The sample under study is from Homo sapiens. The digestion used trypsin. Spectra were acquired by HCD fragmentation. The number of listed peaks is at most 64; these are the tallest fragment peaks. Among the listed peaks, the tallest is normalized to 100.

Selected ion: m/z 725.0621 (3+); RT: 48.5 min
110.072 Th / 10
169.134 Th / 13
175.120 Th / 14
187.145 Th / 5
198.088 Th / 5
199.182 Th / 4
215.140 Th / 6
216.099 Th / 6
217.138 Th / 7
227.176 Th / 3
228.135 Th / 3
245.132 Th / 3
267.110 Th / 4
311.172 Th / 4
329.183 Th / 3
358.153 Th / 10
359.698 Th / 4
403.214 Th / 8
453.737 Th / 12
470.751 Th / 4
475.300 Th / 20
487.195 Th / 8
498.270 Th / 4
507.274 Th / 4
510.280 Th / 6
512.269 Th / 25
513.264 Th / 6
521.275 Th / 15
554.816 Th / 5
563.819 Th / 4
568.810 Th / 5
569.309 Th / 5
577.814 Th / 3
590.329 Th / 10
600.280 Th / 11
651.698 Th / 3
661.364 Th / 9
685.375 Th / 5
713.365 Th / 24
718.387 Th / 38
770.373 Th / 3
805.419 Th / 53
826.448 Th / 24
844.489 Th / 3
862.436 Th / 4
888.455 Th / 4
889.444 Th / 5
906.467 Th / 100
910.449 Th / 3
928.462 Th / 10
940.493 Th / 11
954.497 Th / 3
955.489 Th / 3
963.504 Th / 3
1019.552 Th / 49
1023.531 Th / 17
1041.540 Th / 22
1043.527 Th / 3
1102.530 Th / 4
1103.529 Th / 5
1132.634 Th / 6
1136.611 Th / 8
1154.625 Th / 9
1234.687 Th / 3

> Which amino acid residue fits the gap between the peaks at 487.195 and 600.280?
The gap amounts to 113.085; the matching residue is leucine or isoleucine (L/I) at residue mass 113.084.

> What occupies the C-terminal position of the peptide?
That is arginine (R).

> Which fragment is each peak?
  906.467 y9+
  805.419 y8+
  1019.552 y10+
  718.387 y7+
  512.269 b9-H2O++
  713.365 b6+
  826.448 b7+
  1041.540 b9+
  475.300 y4+
  1023.531 b9-H2O+
  521.275 b9++
  175.120 y1+
  453.737 y9++
  600.280 b5+
  940.493 b8+
  358.153 b3+
  110.072 Imm-H
  590.329 y5+
  661.364 y6+
  1154.625 b10+
  403.214 y8++
  1136.611 b10-H2O+
  487.195 b4+
  215.140 internal-TL
  216.099 internal-NT
  510.280 y10++
  1132.634 y11+
  198.088 internal-NT-H2O
  569.309 b10-H2O++ isotope
  889.444 y9-NH3+
  187.145 internal-TL-CO
  568.810 b10-H2O++
  359.698 y7++
  888.455 y9-H2O+
  199.182 internal-LL-CO
  267.110 internal-HE
  470.751 b8++
  311.172 internal-INT-H2O
  228.135 internal-IN
  651.698 y18+++
  577.814 b10++
  227.176 internal-LL
  329.183 internal-INT

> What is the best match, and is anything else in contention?
YGHELLINTLITSGADTAKR
Chance of being right: 99%